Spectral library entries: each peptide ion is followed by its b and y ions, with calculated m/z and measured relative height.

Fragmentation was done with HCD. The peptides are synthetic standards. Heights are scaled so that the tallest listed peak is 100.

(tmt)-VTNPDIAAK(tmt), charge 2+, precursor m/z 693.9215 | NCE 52
329.239   100% = b(1)
376.276   43% = y(1)
430.286   46% = b(2)
447.313   35% = y(2)
518.350   22% = y(3)
544.329   28% = b(3)
631.434   9% = y(4)
641.382   3% = b(4)
756.409   25% = b(5)
843.514   2% = y(6)
869.493   2% = b(6)

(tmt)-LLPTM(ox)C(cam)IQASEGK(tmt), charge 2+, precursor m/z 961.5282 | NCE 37
343.254   100% = b(1)
376.276   16% = y(1)
433.297   30% = y(2)
456.338   72% = b(2)
553.391   2% = b(3)
562.340   11% = y(3)
649.372   24% = y(4)
654.439   7% = b(4)
720.409   24% = y(5)
801.474   1% = b(5)
848.468   19% = y(6)
1121.582   8% = y(8)
1202.647   1% = b(8)
1273.685   1% = b(9)
1466.718   3% = y(11)

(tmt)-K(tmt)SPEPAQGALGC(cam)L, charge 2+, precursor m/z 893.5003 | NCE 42
132.102   4% = y(1)
292.133   35% = y(2)
349.154   7% = y(3)
462.238   1% = y(4)
534.826   59% = b(6)++
587.428   65% = b(1)
598.856   74% = b(7)++
627.366   100% = b(8)++
662.885   25% = b(9)++
674.460   37% = b(2)
719.427   2% = b(10)++
747.938   1% = b(11)++
771.513   2% = b(3)
900.555   41% = b(4)
997.608   4% = b(5)
1068.645   12% = b(6)
1196.704   5% = b(7)
1253.725   5% = b(8)
1324.763   4% = b(9)

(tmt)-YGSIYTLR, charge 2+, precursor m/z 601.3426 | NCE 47
175.119   87% = y(1)
288.203   11% = y(2)
389.251   7% = y(3)
393.234   15% = b(1)
450.255   20% = b(2)
537.287   100% = b(3)
552.314   7% = y(4)
650.371   57% = b(4)
665.398   3% = y(5)
752.430   4% = y(6)
809.452   12% = y(7)
813.434   19% = b(5)
914.482   2% = b(6)

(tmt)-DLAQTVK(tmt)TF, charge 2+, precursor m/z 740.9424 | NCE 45
345.197   100% = b(1)
458.281   37% = b(2)
529.318   31% = b(3)
607.879   3% = b(7)++
624.392   12% = y(3)
657.377   28% = b(4)
723.460   4% = y(4)
758.425   15% = b(5)
824.508   3% = y(5)
857.493   4% = b(6)
952.567   1% = y(6)

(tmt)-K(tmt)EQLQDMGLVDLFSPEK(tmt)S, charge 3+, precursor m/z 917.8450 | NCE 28
345.205   5% = y(4)++
358.739   3% = b(2)++
388.721   4% = y(5)++
463.308   7% = y(2)
479.310   3% = b(4)++
543.340   7% = b(5)++
592.350   3% = y(3)
600.853   46% = b(6)++
666.373   19% = b(7)++
689.403   62% = y(4)
694.884   28% = b(8)++
751.426   64% = b(9)++
776.435   59% = y(5)
800.960   70% = b(10)++
844.529   1% = b(3)
858.474   100% = b(11)++
915.016   78% = b(12)++
923.504   49% = y(6)
957.613   1% = b(4)
988.550   42% = b(13)++
1032.066   32% = b(14)++
1036.588   16% = y(7)
1085.672   1% = b(5)
1145.114   3% = b(16)++
1151.615   30% = y(8)
1200.699   3% = b(6)
1250.683   12% = y(9)
1331.739   1% = b(7)
1363.767   1% = y(10)
1420.788   5% = y(11)
1551.829   4% = y(12)

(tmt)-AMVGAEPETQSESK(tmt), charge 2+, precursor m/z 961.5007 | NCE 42
301.207   100% = b(1)
376.276   22% = y(1)
432.248   89% = b(2)
463.308   31% = y(2)
531.316   26% = b(3)
588.338   38% = b(4)
592.350   8% = y(3)
659.375   26% = b(5)
679.382   13% = y(4)
788.417   19% = b(6)
807.441   4% = y(5)
885.470   1% = b(7)
908.489   6% = y(6)
1014.513   2% = b(8)
1037.531   1% = y(7)
1134.584   9% = y(8)
1391.685   1% = y(11)

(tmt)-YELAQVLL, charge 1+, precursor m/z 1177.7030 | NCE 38
393.234   31% = b(1)
522.276   100% = b(2)
635.360   56% = b(3)
706.397   56% = b(4)
834.456   55% = b(5)
933.524   10% = b(6)
1046.608   2% = b(7)

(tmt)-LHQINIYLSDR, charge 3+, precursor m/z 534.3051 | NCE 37
175.119   38% = y(1)
240.660   14% = b(2)++
290.146   3% = y(2)
304.690   99% = b(3)++
343.254   32% = b(1)
361.232   17% = b(4)++
377.178   17% = y(3)
418.253   46% = b(5)++
474.795   6% = b(6)++
480.313   100% = b(2)
490.262   36% = y(4)
608.372   41% = b(3)
653.325   66% = y(5)
721.456   6% = b(4)
766.409   26% = y(6)
835.499   10% = b(5)
880.452   50% = y(7)
948.583   1% = b(6)
993.536   10% = y(8)

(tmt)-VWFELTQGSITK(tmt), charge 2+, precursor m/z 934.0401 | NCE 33
329.239   100% = b(1)
376.276   45% = y(1)
477.323   48% = y(2)
515.318   52% = b(2)
590.407   20% = y(3)
662.386   32% = b(3)
677.440   19% = y(4)
734.461   61% = y(5)
791.429   81% = b(4)
862.520   31% = y(6)
904.513   41% = b(5)
963.567   65% = y(7)
1005.561   26% = b(6)
1076.651   37% = y(8)
1133.619   18% = b(7)
1190.641   11% = b(8)
1205.694   32% = y(9)
1277.673   13% = b(9)
1352.762   30% = y(10)
1390.757   7% = b(10)
1491.804   6% = b(11)
1538.842   47% = y(11)

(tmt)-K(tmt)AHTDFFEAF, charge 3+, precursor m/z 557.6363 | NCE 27
166.086   47% = y(1)
237.123   22% = y(2)
398.266   4% = b(3)++
448.790   3% = b(4)++
506.303   34% = b(5)++
579.837   48% = b(6)++
653.371   42% = b(7)++
717.893   100% = b(8)++
753.411   42% = b(9)++

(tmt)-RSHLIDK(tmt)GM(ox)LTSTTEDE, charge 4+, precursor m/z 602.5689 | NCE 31
148.060   62% = y(1)
263.087   88% = y(2)
392.130   4% = y(3)
476.282   19% = b(6)++
493.178   4% = y(4)
504.962   19% = b(9)+++
542.657   23% = b(10)+++
576.339   50% = b(11)+++
605.350   38% = b(12)+++
639.033   38% = b(13)+++
672.715   42% = b(14)+++
715.729   100% = b(15)+++
754.072   81% = b(16)+++